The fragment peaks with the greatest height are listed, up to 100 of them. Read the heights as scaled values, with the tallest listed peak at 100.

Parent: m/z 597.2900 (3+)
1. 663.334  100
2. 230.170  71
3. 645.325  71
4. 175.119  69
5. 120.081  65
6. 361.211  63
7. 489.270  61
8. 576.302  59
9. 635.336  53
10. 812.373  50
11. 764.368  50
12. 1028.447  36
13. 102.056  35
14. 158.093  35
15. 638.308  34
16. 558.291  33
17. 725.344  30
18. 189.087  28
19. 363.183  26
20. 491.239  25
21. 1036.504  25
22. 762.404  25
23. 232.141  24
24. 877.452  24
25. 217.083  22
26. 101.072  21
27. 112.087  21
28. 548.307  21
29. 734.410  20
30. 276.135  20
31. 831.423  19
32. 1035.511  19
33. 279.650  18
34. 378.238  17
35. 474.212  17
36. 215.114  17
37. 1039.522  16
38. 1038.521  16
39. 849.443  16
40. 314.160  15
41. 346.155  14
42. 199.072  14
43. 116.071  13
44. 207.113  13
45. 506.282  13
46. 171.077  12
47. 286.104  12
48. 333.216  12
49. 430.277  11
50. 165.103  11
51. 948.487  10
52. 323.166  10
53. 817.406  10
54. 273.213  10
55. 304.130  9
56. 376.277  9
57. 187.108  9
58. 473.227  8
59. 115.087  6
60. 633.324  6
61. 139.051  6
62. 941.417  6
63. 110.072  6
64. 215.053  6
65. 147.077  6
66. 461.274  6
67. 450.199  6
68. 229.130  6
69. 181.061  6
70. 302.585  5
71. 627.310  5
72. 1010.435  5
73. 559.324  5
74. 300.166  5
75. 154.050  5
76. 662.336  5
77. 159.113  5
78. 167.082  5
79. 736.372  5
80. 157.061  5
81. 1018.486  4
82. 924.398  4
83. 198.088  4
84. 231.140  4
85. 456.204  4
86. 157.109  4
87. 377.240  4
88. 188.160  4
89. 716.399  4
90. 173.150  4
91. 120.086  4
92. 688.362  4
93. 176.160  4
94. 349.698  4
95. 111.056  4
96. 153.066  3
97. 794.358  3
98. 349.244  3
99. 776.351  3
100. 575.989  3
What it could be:
1. (tmt)-MQSSVSESSFQMGR, very high, 99%
PTMs: a TMT 6/10/11-plex tag on the N-terminus
Formula: C70[13C]4H121N20[15N]O26S2
Marked peaks:
101.072 imm(Q)
102.056 imm(E)
112.087 imm(R-NH3)
120.081 imm(F)
157.109 y1-H2O
158.093 y1-NH3
159.113 int. SV-CO
175.119 y1
187.108 int. SV
189.087 int. SE-CO
199.072 int. SE-H2O
215.114 y2-NH3
217.083 int. SE
230.170 cleaved tag
232.141 y2
276.135 int. FQ
333.216 a1
346.155 y3-NH3
361.211 b1
363.183 y3
450.199 int. SSFQ
461.274 a2
473.227 y4-H2O
474.212 y4-NH3
489.270 b2
491.239 y4
548.307 a3
558.291 b3-H2O
576.302 b3
635.336 a4
638.308 y5
645.325 b4-H2O
663.334 b4
725.344 y6
734.410 a5
762.404 b5
794.358 y7-H2O
812.373 y7
831.423 b6-H2O
849.443 b6
924.398 y8-NH3
941.417 y8
1010.435 y9-H2O
1028.447 y9
Probable co-eluting peptide: (tmt)-FEEELAAR/2 at m/z 597.32, with y4 430.277, b2 506.282, y5 559.324, y6 688.362, b4 764.368, y7 817.406, b5 877.452, b6 948.487

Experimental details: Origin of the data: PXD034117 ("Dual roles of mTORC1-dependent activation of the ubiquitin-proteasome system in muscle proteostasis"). Sample origin: Mus musculus. Experimental condition: material: skeletal muscle. Proteins were proteolysed with trypsin. Instrument: Q Exactive HF.